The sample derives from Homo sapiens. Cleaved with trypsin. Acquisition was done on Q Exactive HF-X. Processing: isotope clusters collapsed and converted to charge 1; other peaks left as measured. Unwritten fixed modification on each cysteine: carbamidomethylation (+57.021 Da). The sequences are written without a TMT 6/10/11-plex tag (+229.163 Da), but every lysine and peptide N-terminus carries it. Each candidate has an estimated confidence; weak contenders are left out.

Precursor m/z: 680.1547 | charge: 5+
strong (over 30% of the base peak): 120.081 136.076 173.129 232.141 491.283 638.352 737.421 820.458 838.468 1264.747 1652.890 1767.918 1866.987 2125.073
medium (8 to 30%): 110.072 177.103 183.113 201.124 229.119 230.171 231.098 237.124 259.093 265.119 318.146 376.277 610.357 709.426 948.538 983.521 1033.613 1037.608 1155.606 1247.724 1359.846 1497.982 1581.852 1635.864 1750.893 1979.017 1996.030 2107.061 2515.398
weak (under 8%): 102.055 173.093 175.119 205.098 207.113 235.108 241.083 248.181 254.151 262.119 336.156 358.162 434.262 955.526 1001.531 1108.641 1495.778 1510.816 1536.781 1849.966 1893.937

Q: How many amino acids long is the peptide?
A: 27 residues.

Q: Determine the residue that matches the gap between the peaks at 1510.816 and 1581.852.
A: The separation is 71.036, consistent with alanine (A) at residue mass 71.037.

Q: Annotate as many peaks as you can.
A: y(1)+ +R (175.119), y(2)+ +G (232.141), y(7)+ (1037.608), y(9)+ +AR (1264.747), y(11)+ +MN[+0.9840] (1510.816), y(12)+ +A (1581.852), y(13)+ +A (1652.890), y(14)+ +D (1767.918), y(15)+ +V (1866.987), y(16)+ +E (1996.030), y(17)+ +E (2125.073), b(2)+ +GF (434.262), b(3)+ +G (491.283), b(4)+ +F (638.352), b(5)+ +V (737.421), b(6)+ +T (838.468), b(7)+ +Y (1001.531), y(9)-NH3+ (1247.724), y(13)-NH3+ (1635.864), y(14)-NH3+ (1750.893), y(15)-NH3+ (1849.966), y(16)-NH3+ (1979.017), y(17)-H2O+ (2107.061), b(6)-H2O+ (820.458), b(7)-H2O+ (983.521), b(9)-H2O+ (1155.606), a(4)+ (610.357), a(5)+ (709.426), int AT (173.093), int VT-CO (173.129), int FG-CO (177.103), int VT-H2O (183.113), int VT (201.124), int FG (205.098), int YA-CO (207.113), int VE (229.119), int EE-CO (231.098), int YA (235.108), int TY-CO (237.124), int EE-H2O (241.083), int EE (259.093), int TY (265.119), int TYA-H2O (318.146), int TYA (336.156), int VEE (358.162), imm E (102.055), imm H (110.072), imm F (120.081), imm Y (136.076), cleaved tag (230.171)

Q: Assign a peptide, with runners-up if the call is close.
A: GFGFVTYATVEEVDAAMN[+0.9840]ARPHKVDGR [0.99]